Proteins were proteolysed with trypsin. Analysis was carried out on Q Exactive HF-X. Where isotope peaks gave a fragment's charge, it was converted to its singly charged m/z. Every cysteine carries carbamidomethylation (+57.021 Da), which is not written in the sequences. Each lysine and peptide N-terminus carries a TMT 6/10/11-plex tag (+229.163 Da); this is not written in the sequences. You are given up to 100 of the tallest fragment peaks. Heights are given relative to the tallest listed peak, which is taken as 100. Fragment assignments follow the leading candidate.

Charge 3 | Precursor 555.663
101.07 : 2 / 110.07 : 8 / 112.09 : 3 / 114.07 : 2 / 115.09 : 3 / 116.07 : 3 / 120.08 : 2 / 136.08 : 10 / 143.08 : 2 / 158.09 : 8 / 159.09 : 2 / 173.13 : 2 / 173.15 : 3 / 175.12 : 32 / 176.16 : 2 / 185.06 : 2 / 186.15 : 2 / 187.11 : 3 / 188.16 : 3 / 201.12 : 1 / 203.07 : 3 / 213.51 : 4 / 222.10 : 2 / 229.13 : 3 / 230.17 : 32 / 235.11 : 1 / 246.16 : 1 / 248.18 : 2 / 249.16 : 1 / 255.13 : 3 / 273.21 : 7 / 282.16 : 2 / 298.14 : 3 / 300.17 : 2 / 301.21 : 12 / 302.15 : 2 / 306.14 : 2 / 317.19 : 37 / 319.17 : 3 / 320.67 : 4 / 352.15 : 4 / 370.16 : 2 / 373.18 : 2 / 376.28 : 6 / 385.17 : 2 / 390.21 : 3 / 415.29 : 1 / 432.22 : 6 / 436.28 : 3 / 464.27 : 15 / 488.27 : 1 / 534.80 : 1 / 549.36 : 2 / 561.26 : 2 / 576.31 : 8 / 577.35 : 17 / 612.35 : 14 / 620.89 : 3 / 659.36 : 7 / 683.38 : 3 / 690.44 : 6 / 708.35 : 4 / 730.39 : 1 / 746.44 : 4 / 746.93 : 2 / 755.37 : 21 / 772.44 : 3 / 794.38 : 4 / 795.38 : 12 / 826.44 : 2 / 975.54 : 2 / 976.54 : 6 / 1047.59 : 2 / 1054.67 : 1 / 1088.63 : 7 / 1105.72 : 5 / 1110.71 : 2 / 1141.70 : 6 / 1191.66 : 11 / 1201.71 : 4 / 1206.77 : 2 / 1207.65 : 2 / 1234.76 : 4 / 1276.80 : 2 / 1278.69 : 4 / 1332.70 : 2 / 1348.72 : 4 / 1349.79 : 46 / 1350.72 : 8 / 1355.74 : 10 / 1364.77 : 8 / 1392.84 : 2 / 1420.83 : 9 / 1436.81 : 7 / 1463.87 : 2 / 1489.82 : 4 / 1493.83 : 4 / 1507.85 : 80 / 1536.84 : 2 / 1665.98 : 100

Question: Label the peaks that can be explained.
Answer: y(1) +R at 175.12, y(2) +A at 246.16, y(3) +A at 317.19, y(4) +D at 432.22, y(5) +E at 561.26, y(7) +GK at 975.54, y(7)++ at 488.27, y(8) +L at 1088.63, y(9) +L at 1201.71, y(10) +Y at 1364.77, b(1) +A at 301.21, b(2) +Y at 464.27, b(3) +L at 577.35, b(4) +L at 690.44, y(1)-NH3 at 158.09, y(2)-NH3 at 229.13, y(3)-NH3 at 300.17, a(1) at 273.21, a(2) at 436.28, a(3) at 549.36, int. GKED at 659.36, imm R-NH3 at 112.09, imm Y at 136.08, tag ion at 230.17

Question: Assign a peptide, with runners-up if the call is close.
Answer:
1) AYLLGKEDAAR (prob. 99%)

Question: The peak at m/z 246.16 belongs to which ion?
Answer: m/z 246.16 is due to y(2), that is, the last 2 residues (AR), charge 1+.

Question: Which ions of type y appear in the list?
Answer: y1, y2, y3, y4, y5, y7, y8, y9 and y10.